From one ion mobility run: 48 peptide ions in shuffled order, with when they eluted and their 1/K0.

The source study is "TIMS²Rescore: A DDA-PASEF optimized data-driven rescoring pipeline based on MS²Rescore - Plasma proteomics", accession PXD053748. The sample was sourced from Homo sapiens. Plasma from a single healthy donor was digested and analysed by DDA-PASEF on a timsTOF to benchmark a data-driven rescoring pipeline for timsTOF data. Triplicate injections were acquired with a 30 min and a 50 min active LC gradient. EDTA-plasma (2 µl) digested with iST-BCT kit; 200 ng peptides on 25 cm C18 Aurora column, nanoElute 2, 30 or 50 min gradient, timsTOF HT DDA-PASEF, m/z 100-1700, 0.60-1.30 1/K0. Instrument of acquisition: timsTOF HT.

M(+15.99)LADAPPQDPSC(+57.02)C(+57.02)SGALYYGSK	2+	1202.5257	21.8	1.236
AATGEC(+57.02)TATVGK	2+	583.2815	9.8	0.860
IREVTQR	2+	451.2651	8.0	0.797
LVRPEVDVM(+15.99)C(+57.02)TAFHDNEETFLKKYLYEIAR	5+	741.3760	30.9	0.998
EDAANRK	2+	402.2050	0.1	0.720
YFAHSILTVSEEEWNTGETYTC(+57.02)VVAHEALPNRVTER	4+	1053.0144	31.2	1.165
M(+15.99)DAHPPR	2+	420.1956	3.9	0.731
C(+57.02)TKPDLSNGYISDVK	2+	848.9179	19.2	1.081
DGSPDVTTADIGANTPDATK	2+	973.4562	20.0	1.137
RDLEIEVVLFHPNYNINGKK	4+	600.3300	28.0	0.863
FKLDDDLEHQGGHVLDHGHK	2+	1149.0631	18.3	1.218
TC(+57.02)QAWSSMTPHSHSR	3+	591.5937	14.3	0.863
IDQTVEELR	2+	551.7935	17.6	0.854
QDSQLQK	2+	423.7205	7.0	0.772
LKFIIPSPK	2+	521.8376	25.3	0.871
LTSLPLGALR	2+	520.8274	27.8	0.828
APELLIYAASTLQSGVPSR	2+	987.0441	32.4	1.235
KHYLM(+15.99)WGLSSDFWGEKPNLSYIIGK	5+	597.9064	31.4	0.890
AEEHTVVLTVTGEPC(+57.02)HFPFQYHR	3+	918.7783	25.9	1.038
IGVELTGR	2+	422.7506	19.2	0.757
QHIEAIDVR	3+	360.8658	15.9	0.744
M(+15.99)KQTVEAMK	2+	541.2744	8.9	0.847
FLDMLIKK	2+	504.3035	26.1	0.874
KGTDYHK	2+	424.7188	2.1	0.747
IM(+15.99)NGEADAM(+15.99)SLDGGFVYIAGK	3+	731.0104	28.2	0.987
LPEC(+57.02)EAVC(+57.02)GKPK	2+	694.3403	13.2	1.002
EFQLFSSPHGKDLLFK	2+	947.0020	29.3	1.149
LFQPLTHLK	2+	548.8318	23.2	0.901
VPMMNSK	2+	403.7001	13.4	0.747
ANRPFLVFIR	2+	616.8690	28.0	0.922
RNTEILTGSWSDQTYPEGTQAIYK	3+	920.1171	26.0	0.990
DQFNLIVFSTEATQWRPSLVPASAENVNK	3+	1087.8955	32.7	1.100
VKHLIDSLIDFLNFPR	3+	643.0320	33.0	0.885
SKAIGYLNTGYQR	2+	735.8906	17.5	0.998
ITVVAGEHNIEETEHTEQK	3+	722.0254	16.3	0.943
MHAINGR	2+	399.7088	8.0	0.768
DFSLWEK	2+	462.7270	27.4	0.785
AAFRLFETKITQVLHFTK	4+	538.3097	31.0	0.790
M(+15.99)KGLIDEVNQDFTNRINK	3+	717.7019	24.8	0.911
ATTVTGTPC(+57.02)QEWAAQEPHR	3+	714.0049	18.8	0.922
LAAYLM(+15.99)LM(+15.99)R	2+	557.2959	24.2	0.883
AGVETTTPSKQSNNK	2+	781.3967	8.2	1.055
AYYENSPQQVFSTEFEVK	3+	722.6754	29.2	0.939
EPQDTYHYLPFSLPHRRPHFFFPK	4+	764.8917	27.6	0.981
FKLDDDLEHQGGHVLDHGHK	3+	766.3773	18.3	0.933
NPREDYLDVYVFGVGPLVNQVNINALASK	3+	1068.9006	32.8	1.089
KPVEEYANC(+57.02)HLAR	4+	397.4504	13.3	0.739
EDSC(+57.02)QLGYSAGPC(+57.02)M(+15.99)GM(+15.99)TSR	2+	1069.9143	16.5	1.141